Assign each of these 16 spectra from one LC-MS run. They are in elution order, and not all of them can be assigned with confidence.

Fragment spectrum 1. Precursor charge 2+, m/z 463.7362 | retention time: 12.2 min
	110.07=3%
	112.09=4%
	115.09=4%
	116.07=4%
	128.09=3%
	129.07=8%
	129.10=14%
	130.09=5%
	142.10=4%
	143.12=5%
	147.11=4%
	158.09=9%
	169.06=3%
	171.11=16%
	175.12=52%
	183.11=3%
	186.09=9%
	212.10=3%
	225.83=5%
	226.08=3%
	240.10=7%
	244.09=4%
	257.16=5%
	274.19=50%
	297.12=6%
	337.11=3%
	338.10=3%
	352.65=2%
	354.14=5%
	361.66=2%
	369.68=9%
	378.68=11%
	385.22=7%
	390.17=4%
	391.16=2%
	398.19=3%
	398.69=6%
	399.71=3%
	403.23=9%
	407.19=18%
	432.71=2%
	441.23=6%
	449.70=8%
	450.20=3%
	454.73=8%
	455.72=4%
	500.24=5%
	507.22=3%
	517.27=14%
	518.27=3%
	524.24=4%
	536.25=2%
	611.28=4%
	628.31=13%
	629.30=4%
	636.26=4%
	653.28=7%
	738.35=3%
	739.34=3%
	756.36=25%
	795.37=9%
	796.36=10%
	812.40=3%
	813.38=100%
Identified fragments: y1 +R = 175.12 | y2 +V = 274.19 | y3 +E = 403.23 | y4 +N = 517.27 | y5 +Q[Ammonia-loss] = 628.31 | y6 +Q = 756.36 | y6++ = 378.68 | y7 +G = 813.38 | y7++ = 407.19 | b2 +IG = 171.11 | b5 +QQ[Ammonia-loss]N = 524.24 | b6 +E = 653.28 | y1-NH3 = 158.09 | y2-NH3 = 257.16 | y3-H2O = 385.22 | y4-NH3 = 500.24 | y5-NH3 = 611.28 | y6-H2O = 738.35 | y6-NH3 = 739.34 | y6-H2O++ = 369.68 | y7-H2O = 795.37 | y7-NH3 = 796.36 | y7-H2O++ = 398.19 | y7-NH3++ = 398.69 | b5-NH3 = 507.22 | b6-NH3 = 636.26 | a2 = 143.12 | prec-H2O++ = 454.73 | internal-GQ = 186.09 | internal-QQ[Ammonia-loss]-CO = 212.10 | internal-Q[Ammonia-loss]N = 226.08 | internal-QQ[Ammonia-loss] = 240.10 | internal-NE = 244.09 | internal-GQQ[Ammonia-loss] = 297.12 | internal-QQ[Ammonia-loss]N = 354.14 | immonium R-NH3 = 112.09
Proposed sequence: IGQQ[Ammonia-loss]NEVR
Chance of being right: 70%
Precursor neutral mass: 925.458 Da

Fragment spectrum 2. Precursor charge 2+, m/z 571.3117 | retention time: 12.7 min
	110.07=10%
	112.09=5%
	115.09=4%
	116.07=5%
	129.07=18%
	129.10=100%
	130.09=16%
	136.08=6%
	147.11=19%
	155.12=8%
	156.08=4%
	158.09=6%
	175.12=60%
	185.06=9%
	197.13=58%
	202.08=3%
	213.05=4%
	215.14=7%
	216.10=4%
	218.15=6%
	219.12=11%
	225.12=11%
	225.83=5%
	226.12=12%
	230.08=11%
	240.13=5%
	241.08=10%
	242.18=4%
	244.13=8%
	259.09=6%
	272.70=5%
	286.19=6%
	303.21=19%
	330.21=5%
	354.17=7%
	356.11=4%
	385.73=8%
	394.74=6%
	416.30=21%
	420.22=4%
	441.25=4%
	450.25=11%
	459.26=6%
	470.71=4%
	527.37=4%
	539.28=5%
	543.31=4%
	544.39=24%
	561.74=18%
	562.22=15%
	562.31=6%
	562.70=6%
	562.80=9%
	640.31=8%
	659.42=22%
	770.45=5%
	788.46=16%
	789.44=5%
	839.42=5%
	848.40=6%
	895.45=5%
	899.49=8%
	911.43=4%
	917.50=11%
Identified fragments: no assignments
Proposed sequence: no peptide assigned
Precursor neutral mass: 1140.609 Da

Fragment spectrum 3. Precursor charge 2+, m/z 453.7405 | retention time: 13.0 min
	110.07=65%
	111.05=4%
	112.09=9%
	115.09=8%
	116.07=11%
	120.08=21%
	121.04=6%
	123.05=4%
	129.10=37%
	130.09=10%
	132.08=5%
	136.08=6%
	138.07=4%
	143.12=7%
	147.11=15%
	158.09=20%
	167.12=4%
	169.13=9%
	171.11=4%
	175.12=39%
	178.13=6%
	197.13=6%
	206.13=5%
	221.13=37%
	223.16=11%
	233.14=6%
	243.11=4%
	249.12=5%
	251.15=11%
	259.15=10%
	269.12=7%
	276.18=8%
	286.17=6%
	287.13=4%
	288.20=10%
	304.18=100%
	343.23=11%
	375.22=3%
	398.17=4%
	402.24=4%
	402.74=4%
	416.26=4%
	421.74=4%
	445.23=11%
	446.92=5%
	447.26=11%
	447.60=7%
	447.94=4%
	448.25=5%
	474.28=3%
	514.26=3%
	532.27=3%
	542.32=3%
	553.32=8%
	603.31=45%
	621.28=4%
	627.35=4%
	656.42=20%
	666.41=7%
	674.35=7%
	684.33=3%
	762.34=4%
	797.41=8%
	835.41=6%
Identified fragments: no assignments
Proposed sequence: no confident match
Precursor neutral mass: 905.466 Da

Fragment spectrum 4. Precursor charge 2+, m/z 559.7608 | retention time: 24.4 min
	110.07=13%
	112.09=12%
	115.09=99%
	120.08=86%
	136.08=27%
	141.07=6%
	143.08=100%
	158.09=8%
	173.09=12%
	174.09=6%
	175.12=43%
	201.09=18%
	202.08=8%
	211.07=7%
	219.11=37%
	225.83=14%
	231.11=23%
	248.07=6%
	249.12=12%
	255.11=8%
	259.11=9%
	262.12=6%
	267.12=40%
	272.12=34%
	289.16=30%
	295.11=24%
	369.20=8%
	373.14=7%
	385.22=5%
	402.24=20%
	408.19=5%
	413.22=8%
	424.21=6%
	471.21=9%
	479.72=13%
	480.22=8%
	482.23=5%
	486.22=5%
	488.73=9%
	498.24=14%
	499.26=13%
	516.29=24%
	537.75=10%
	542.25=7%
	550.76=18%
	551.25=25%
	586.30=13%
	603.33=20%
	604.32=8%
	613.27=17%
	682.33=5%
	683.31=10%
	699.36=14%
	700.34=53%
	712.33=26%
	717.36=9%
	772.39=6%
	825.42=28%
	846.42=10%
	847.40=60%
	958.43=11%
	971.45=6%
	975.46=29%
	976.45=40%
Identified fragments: y1 +R = 175.12 | y2 +N = 289.16 | y3 +L = 402.24 | y4 +N = 516.29 | y6 +N[Ammonia-loss]S = 700.34 | y7 +F = 847.40 | y7++ = 424.21 | y8 +E = 976.45 | y8++ = 488.73 | b2 +AA = 143.08 | b3 +E = 272.12 | y1-NH3 = 158.09 | y3-NH3 = 385.22 | y4-NH3 = 499.26 | y5-NH3 = 586.30 | y6-H2O = 682.33 | y6-NH3 = 683.31 | y8-H2O = 958.43 | y8-H2O++ = 479.72 | y8-NH3++ = 480.22 | a2 = 115.09 | prec-H2O++ = 550.76 | prec-NH3++ = 551.25 | internal-AE-CO = 173.09 | internal-AE = 201.09 | internal-SN = 202.08 | immonium R-NH3 = 112.09 | immonium F = 120.08
Proposed sequence: AAEFN[Ammonia-loss]SNLNR
Chance of being right: 35%
Also possible: AAEFNSN[Ammonia-loss]LNR [35%]
Positional isomers that this scan does not fully resolve.
Precursor neutral mass: 1117.507 Da

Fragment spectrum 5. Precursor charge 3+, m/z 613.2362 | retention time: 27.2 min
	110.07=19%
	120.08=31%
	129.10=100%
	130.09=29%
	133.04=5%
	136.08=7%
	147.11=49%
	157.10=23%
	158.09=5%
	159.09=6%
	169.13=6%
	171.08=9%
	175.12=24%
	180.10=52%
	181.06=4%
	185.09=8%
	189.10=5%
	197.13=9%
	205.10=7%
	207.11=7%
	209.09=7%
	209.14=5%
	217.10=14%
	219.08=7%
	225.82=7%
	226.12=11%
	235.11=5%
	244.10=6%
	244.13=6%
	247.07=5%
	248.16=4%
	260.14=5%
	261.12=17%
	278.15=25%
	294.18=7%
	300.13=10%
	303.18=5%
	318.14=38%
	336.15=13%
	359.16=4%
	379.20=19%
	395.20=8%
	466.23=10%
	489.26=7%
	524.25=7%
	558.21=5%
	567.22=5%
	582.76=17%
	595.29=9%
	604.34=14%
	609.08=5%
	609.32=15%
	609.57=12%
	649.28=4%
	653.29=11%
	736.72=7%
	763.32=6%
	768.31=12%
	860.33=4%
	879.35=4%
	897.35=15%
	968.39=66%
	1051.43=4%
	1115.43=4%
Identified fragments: y1 +R = 175.12 | y2 +Q = 303.18 | y3 +W = 489.26 | y4 +C[Carbamidomethyl] = 649.28 | y6 +GG = 763.32 | y7 +D[Dehydrated] = 860.33 | y10++ +SGE = 567.22 | y1-NH3 = 158.09 | y10-H2O = 1115.43 | y10-H2O++ = 558.21 | immonium C(cam) = 133.04 | immonium W = 159.09
Proposed sequence: DGTDTSQSGED[Dehydrated]GGC[Carbamidomethyl]WQR
Chance of being right: 25%
Precursor neutral mass: 1836.687 Da

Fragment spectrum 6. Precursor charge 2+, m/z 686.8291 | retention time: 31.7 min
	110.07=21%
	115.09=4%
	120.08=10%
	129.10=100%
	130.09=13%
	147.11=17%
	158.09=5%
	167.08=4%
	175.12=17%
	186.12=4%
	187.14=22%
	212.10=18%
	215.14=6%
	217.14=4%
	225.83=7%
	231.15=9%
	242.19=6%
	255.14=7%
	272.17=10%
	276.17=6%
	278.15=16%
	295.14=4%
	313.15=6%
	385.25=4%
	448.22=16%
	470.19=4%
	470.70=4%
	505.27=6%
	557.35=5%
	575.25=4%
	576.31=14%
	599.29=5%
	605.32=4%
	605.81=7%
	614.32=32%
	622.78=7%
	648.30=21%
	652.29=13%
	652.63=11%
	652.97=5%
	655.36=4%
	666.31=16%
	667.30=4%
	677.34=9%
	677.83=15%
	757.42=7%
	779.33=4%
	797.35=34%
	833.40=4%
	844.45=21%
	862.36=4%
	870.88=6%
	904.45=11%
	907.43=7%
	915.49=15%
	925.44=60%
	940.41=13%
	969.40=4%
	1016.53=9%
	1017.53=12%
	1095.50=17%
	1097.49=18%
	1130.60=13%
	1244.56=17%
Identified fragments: y1 +K = 147.11 | y2 +M = 278.15 | y8 = 925.44 | y10 +GD = 1097.49 | y11 +F = 1244.56 | y11++ = 622.78 | b2 +KF = 276.17 | b4 +GD = 448.22 | b10 = 1095.50 | y1-H2O = 129.10 | y1-NH3 = 130.09 | y8-H2O = 907.43 | prec-H2O++ = 677.83 | internal-PVVQSD[Cation:Na] = 648.30 | immonium F = 120.08
Proposed sequence: KFGDPVVQSDMK plus a sodium ion in place of a proton (+21.982 Da), site not determined
Chance of being right: 40%
Precursor neutral mass: 1371.644 Da

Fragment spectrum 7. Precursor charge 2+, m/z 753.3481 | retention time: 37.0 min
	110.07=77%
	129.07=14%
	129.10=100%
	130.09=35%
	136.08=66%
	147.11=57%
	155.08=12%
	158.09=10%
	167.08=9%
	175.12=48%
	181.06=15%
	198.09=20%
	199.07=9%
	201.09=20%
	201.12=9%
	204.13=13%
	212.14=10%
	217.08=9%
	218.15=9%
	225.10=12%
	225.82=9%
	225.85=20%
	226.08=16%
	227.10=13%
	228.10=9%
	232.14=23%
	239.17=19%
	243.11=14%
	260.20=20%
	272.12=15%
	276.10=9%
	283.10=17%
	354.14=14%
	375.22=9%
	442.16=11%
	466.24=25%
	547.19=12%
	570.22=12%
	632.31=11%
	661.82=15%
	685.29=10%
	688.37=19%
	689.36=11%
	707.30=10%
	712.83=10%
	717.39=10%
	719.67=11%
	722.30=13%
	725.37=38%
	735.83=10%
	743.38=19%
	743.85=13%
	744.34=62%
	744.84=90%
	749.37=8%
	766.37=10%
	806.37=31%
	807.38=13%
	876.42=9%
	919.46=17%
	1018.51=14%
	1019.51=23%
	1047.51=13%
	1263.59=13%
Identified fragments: y1 +K = 147.11 | y2 +I = 260.20 | y3 +D = 375.22 | y6 +DM[Carbamidomethyl]Q = 806.37 | y7 +I = 919.46 | y8 +Q = 1047.51 | y10 +SE = 1263.59 | y10++ = 632.31 | b2 +QN = 243.11 | y1-H2O = 129.10 | y1-NH3 = 130.09 | b2-H2O = 225.10 | b2-NH3 = 226.08 | b4-NH3 = 442.16 | b5-NH3 = 570.22 | prec-H2O++ = 744.34 | prec-NH3++ = 744.84 | internal-DM[Carbamidomethyl]QD = 547.19
Proposed sequence: QNSEQIDM[Carbamidomethyl]QDIK
Chance of being right: 50%
Also possible: QNSEQID[Carbamidomethyl]MQDIK [20%]
Positional isomers that this scan does not fully resolve.
Precursor neutral mass: 1504.682 Da

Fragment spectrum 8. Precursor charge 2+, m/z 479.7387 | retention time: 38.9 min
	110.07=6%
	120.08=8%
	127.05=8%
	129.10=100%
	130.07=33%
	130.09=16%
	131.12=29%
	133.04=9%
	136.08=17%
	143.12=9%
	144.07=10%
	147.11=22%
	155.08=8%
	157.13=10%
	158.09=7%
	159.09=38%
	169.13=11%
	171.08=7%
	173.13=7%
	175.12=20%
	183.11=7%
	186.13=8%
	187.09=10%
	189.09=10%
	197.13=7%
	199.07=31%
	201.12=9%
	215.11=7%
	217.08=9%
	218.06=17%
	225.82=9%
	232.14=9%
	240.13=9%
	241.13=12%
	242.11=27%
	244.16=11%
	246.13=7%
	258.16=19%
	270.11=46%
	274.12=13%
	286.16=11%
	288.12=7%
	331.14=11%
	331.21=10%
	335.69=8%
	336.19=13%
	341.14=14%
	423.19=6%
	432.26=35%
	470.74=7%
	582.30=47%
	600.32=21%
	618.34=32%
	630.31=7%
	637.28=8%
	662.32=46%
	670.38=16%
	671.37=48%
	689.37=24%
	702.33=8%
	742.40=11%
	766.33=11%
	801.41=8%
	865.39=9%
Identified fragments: no assignments
Proposed sequence: no reliable match
Precursor neutral mass: 957.463 Da

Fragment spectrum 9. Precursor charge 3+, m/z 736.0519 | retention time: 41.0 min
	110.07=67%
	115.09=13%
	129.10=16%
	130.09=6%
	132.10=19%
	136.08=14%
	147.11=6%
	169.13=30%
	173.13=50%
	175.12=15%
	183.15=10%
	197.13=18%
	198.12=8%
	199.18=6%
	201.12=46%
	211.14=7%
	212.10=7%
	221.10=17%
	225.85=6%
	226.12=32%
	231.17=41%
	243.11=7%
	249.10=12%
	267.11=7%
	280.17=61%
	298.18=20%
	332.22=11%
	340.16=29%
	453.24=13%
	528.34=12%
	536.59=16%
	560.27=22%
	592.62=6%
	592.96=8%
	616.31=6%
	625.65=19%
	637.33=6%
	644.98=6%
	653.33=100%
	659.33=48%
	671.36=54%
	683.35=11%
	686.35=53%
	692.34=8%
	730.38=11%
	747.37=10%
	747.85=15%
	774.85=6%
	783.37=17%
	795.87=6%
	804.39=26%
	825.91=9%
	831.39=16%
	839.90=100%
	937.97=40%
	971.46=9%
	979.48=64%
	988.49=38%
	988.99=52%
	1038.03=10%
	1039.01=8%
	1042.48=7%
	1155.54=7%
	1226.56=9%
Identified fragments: y1 +I = 132.10 | y2 +V = 231.17 | y3 +T = 332.22 | y5 +PV = 528.34 | b2 +IP = 211.14 | b4 +QN = 453.24 | b6 +PS = 637.33 | b13++ = 747.37 | b14++ +N = 804.39 | b15++ +A = 839.90 | b17++ +PV = 937.97 | b18++ +T = 988.49 | b19++ +V = 1038.03 | b14-NH3++ = 795.87 | b15-NH3++ = 831.39 | b18-H2O++ = 979.48 | a2 = 183.15 | internal-PVT-H2O = 280.17 | internal-PVT = 298.18 | internal-PQN = 340.16 | immonium H = 110.07 | b18++ iso1 = 988.99
Proposed sequence: IPQNPSPHTHQQQNAPVTVI
Chance of being right: 99%
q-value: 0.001
Taxon: Homo sapiens
Precursor neutral mass: 2205.134 Da
Order not shown by the fragments: I1-P2, Q3-N4, P5-S6, P7-Q13, P16-V17

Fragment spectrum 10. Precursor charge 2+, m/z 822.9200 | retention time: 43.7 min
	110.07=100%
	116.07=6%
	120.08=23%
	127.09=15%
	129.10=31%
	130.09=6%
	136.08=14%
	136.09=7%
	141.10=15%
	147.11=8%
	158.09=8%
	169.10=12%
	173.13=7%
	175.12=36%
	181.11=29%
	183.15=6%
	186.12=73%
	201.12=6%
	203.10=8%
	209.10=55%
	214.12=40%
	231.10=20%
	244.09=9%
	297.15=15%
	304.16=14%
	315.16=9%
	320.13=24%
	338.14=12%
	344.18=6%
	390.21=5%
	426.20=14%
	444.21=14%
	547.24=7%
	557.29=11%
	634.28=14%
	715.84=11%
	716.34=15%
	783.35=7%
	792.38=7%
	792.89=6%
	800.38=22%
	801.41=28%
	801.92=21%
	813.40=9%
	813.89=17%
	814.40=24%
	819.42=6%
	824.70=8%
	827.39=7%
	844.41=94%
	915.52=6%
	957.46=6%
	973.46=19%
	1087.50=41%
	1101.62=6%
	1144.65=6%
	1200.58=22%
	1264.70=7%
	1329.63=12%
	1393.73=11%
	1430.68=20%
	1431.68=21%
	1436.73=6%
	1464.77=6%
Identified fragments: no assignments
Proposed sequence: none found
Precursor neutral mass: 1643.825 Da

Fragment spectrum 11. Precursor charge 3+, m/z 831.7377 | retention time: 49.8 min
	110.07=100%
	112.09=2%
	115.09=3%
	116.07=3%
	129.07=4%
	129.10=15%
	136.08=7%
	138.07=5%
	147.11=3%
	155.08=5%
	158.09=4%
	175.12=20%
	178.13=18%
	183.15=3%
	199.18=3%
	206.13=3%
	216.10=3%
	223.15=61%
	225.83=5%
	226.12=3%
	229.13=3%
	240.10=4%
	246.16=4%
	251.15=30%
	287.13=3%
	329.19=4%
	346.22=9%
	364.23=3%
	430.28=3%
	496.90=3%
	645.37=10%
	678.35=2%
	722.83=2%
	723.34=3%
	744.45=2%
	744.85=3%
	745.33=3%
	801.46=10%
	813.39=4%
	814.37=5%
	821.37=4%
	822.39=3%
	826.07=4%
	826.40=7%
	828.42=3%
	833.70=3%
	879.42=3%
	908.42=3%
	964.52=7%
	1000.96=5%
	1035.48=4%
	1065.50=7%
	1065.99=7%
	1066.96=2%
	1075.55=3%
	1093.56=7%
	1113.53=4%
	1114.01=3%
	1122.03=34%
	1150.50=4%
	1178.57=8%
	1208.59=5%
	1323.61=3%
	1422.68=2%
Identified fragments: y1 +R = 175.12 | y2 +A = 246.16 | y4 +AL = 430.28 | y6 +SQ = 645.37 | y7 +V = 744.45 | y8 +G = 801.46 | y9 +Y = 964.52 | y10 +E = 1093.56 | y11 +D = 1208.59 | y12 +D = 1323.61 | y13 +V = 1422.68 | y16++ +KQD[Cation:Na] = 908.42 | y18++ +NA = 1000.96 | y19++ +E = 1065.50 | y20++ +I = 1122.03 | y21++ +I = 1178.57 | b2 +HI = 251.15 | b3 +I = 364.23 | b6 +ENA = 678.35 | y1-NH3 = 158.09 | y2-NH3 = 229.13 | y10-H2O = 1075.55 | y20-NH3++ = 1113.53 | b3-H2O = 346.22 | a2 = 223.15 | internal-SQ = 216.10 | internal-SQA = 287.13 | immonium H = 110.07 | immonium R-NH3 = 112.09 | immonium Y = 136.08
Proposed sequence: HIIENAKQDVDDEYGVSQALAR with a sodium ion in place of a proton (+21.982 Da); the site is not settled
Chance of being right: 90%
Taxon: Homo sapiens
Precursor neutral mass: 2492.191 Da

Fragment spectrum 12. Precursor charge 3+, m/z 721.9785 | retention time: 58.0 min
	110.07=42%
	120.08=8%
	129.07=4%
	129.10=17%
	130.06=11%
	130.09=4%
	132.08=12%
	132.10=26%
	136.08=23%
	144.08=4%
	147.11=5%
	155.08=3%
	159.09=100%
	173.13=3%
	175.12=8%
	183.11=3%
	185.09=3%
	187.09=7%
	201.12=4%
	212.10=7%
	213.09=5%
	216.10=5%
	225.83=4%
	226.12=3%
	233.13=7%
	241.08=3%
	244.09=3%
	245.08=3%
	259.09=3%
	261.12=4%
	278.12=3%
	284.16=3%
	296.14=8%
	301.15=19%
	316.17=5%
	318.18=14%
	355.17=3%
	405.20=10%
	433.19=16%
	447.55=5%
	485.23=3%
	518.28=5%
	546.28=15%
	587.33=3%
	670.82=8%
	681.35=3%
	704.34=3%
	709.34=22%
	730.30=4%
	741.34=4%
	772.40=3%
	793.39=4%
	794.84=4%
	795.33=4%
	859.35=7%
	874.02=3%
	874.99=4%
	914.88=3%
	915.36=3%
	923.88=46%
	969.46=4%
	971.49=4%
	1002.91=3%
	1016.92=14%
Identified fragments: y1 +L = 132.10 | y2 +W = 318.18 | b3 +ASH = 296.14 | b4 +H = 433.19 | b5 +I = 546.28 | b6 +Y = 709.34 | b6++ = 355.17 | b8 +PY = 969.46 | b8++ = 485.23 | b14++ = 794.84 | b15++ +E = 859.35 | b16++ +E = 923.88 | b17++ +W = 1016.92 | b3-H2O = 278.12 | b16-H2O++ = 914.88 | b16-NH3++ = 915.36 | a4 = 405.20 | a5 = 518.28 | a6 = 681.35 | internal-SQ = 216.10 | internal-YP-CO = 233.13 | internal-EE-H2O = 241.08 | internal-QD = 244.09 | internal-DE = 245.08 | internal-EE = 259.09 | internal-YP = 261.12 | immonium H = 110.07 | immonium Y = 136.08 | immonium W = 159.09
Proposed sequence: ASHHIYPYSSSQDDEEWL
Chance of being right: 99%
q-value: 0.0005
Taxon: Homo sapiens
Precursor neutral mass: 2162.914 Da
Order not shown by the fragments: A1-H3, P7-Y8, S9-D14

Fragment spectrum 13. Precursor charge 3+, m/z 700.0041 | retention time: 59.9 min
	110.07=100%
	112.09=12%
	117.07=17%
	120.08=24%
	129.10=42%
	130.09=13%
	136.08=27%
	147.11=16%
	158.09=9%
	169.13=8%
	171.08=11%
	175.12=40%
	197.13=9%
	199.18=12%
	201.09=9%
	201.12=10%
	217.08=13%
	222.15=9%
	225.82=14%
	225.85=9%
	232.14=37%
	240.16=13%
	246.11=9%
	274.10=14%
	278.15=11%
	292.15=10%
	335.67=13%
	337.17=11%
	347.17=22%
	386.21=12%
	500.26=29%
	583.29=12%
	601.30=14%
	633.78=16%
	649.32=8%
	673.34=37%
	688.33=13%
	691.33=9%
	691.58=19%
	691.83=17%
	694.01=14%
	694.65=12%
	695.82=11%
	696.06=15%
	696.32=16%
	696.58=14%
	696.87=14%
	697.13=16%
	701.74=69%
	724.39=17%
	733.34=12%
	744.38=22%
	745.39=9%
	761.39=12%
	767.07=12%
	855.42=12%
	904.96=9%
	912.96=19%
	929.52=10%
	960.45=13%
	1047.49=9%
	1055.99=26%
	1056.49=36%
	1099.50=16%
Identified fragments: y1 +R = 175.12 | y5 = 673.34 | y5++ = 337.17 | y6 +A = 744.38 | y8 +SE = 960.45 | y16++ = 912.96 | b2 +[Carbamidomethyl]-SE = 274.10 | y1-NH3 = 158.09 | a1 = 117.07 | a2 = 246.11 | prec-H2O+++ = 694.01 | immonium H = 110.07 | immonium R-NH3 = 112.09
Proposed sequence: [Carbamidomethyl]-SEASLHPVLM[Oxidation]SEAPWNTR
Chance of being right: 35%
Precursor neutral mass: 2096.990 Da

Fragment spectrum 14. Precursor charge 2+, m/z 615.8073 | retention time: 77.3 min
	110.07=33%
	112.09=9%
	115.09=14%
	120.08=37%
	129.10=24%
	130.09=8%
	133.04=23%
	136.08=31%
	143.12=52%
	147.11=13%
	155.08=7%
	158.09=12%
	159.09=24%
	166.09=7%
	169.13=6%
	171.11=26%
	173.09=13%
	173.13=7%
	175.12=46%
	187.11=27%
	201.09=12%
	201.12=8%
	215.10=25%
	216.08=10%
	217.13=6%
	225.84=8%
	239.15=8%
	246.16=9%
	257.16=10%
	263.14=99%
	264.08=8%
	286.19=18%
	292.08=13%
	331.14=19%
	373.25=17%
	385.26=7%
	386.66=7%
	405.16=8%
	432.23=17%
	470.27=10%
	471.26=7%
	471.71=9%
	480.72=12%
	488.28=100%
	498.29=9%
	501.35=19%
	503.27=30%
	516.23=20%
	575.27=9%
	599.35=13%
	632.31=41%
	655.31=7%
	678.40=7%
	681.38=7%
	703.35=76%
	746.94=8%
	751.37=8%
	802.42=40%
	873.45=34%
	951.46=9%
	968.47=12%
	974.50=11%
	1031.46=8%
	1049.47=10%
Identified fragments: y1 +F = 166.09 | y2 +P = 263.14 | b6 = 655.31 | b9 +IAE = 968.47 | b7-NH3 = 751.37 | b9-NH3 = 951.46 | immonium F = 120.08
Proposed sequence: NNQGQLIAEPF
Chance of being right: 50%
Precursor neutral mass: 1229.600 Da

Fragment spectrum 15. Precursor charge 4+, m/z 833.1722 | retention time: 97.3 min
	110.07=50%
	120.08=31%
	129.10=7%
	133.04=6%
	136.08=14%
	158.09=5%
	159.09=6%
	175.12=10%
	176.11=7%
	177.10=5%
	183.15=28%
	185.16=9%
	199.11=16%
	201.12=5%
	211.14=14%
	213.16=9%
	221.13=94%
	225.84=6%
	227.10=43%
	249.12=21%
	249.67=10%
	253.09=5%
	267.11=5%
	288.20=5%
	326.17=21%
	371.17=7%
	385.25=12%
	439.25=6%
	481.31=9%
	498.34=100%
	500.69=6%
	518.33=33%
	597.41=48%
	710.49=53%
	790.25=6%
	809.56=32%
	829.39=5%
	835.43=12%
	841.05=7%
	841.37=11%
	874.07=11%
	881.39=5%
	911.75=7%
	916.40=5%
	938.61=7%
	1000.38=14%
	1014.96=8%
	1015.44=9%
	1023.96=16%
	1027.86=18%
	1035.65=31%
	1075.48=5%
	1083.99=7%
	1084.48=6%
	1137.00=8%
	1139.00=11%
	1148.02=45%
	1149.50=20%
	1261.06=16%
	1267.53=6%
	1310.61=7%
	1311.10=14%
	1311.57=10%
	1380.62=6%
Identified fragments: y2 +RL = 288.20 | y4 +PI = 498.34 | y4++ = 249.67 | y5 +V = 597.41 | y6 +L = 710.49 | y7 +V = 809.56 | y8 +E = 938.61 | y9 +P = 1035.65 | y9++ = 518.33 | y27+++ = 1027.86 | b2 +TF = 249.12 | b7 = 881.39 | b19++ = 1083.99 | b20++ +Q = 1148.02 | b22++ +PE = 1261.06 | b22+++ = 841.05 | b23++ +V = 1310.61 | b23+++ = 874.07 | b24+++ +L = 911.75 | y4-NH3 = 481.31 | b19-NH3++ = 1075.48 | b20-H2O++ = 1139.00 | a2 = 221.13 | internal-PL-CO = 183.15 | internal-VI-CO = 185.16 | internal-PE-CO = 199.11 | internal-PL = 211.14 | internal-VI = 213.16 | internal-PE = 227.10 | internal-DH = 253.09 | internal-HE = 267.11 | internal-PEV = 326.17 | internal-PLC[Carbamidomethyl] = 371.17 | internal-PEVL = 439.25 | immonium H = 110.07 | immonium F = 120.08 | immonium C(cam) = 133.04 | b23++ iso1 = 1311.10
Proposed sequence: TFPLC[Carbamidomethyl]FDDHDPAVIHENASQPEVLVPIRL
Chance of being right: 90%
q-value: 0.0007
Taxon: Homo sapiens
Precursor neutral mass: 3328.660 Da
Order not shown by the fragments: T1-F2, P3-D7, D8-S19, P26-I27, R28-L29

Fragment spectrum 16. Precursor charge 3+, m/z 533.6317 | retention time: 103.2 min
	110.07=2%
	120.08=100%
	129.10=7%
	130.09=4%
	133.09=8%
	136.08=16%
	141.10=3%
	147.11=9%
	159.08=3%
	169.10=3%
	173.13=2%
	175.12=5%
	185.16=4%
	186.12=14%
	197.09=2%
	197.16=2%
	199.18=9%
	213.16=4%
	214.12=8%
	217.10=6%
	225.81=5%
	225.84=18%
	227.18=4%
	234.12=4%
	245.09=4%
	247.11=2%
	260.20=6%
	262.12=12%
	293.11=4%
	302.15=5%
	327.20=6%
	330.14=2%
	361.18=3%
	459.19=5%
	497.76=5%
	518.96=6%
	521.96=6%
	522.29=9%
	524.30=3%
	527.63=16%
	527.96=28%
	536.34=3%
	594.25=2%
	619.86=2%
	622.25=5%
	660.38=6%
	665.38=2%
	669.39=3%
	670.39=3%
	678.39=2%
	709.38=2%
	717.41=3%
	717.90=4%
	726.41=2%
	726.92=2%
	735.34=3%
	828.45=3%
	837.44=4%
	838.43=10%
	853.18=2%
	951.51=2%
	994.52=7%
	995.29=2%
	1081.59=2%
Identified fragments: y1 +K = 147.11 | y2 +I = 260.20 | y4 +YI = 536.34 | y5 +E = 665.38 | y6 +Y = 828.45 | y10++ = 619.86 | y11++ +V = 669.39 | y12++ +N = 726.41 | b2 +FN = 262.12 | b3 +V = 361.18 | b6 +LLT[Dehydrated] = 670.39 | y1-H2O = 129.10 | y1-NH3 = 130.09 | y8-H2O = 994.52 | y8-H2O++ = 497.76 | y11-H2O++ = 660.38 | y12-H2O++ = 717.41 | y12-NH3++ = 717.90 | b2-NH3 = 245.09 | a2 = 234.12 | prec-H2O+++ = 527.63 | prec-NH3+++ = 527.96 | internal-VL-CO = 185.16 | internal-NV-CO = 186.12 | internal-LL-CO = 199.18 | internal-VL = 213.16 | internal-NV = 214.12 | internal-LL = 227.18 | internal-YE = 293.11 | internal-NVL = 327.20 | immonium F = 120.08 | immonium Y = 136.08
Proposed sequence: FNVLLT[Dehydrated]TYEYIIK
Chance of being right: 45%
Also possible: FNVLLTT[Dehydrated]YEYIIK [45%]
Positional isomers that this scan does not fully resolve.
Precursor neutral mass: 1597.873 Da

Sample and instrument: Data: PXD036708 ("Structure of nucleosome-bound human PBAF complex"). Derived from Homo sapiens. Experimental condition: strain: Expi293F; material: purified recombinant PBAF complex bound to acetylated nucleosome; treatment: DSS cross-linking with ADP-BeF3. Proteolytic enzyme: trypsin. Acquired on Q Exactive with HCD.